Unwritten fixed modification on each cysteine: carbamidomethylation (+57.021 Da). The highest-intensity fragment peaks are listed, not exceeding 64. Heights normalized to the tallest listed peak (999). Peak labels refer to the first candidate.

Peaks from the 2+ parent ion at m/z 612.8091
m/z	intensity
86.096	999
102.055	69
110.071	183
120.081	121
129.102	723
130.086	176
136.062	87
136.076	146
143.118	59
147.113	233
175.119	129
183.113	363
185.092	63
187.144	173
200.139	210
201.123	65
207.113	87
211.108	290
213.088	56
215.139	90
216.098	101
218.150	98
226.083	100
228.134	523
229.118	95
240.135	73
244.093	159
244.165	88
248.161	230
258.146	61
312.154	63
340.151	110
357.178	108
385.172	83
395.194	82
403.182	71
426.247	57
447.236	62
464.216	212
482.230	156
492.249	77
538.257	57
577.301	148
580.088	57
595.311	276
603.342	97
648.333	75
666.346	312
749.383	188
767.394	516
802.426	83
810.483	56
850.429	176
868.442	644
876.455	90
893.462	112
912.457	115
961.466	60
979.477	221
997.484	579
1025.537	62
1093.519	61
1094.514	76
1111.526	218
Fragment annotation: none
Rank 1: no peptide assigned

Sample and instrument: The specimen is from Borreliella burgdorferi. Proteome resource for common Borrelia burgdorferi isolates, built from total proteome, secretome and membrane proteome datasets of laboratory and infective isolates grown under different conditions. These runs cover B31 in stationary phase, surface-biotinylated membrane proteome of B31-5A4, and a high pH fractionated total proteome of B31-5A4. Sample conditions: run type: fraction series; strain: B31-5A4; extract: total proteome, high pH reversed-phase fractionation; fraction: fraction 3.